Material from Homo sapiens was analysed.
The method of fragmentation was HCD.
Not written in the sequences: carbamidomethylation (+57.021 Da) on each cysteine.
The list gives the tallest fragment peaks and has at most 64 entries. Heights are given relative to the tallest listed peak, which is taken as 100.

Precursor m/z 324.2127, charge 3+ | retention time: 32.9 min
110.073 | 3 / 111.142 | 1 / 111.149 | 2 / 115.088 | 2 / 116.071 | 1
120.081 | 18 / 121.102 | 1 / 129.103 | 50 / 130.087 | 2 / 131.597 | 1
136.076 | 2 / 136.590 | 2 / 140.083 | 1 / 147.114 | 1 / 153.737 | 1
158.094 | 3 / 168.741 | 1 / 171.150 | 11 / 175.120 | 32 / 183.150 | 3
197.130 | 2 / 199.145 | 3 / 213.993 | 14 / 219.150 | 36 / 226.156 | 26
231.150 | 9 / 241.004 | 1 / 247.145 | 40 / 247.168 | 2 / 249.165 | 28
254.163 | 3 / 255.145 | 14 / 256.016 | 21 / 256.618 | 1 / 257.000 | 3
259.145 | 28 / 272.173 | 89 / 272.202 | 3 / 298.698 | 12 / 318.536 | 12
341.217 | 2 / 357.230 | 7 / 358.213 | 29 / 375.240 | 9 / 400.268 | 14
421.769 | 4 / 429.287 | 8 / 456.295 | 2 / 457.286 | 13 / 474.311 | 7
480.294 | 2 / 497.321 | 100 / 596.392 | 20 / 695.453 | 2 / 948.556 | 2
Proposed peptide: KFVVPKPR (0.99)
Modifications: none; Monoisotopic mass: 969.6124 Da; Mass error: +4.0 ppm; Explained intensity: 80%; Backbone bonds with an ion: 7 of 7; Source protein: Solute carrier family 25 member 3 (SLC25A3, Q00325); Position in protein: 247-254; Neutral mass: 969.616 Da
Fragment ions:
120.08 → immonium F
136.59 → y2 2+
158.09 → y1-NH3
171.15 → internal-VV-CO
175.12 → y1
197.13 → internal-VP
199.15 → internal-VV
219.15 → internal-FV-CO
226.16 → internal-PK
247.15 → internal-FV
249.17 → y4 2+
254.16 → y2-H2O
255.15 → y2-NH3
259.15 → b2-NH3
272.17 → y2
298.70 → y5 2+
318.54 → precursor-NH3 3+
357.23 → b3-H2O
358.21 → b3-NH3
375.24 → b3
400.27 → y3
421.77 → y7 2+
456.30 → b4-H2O
457.29 → b4-NH3
474.31 → b4
480.29 → y4-NH3
497.32 → y4
596.39 → y5
695.45 → y6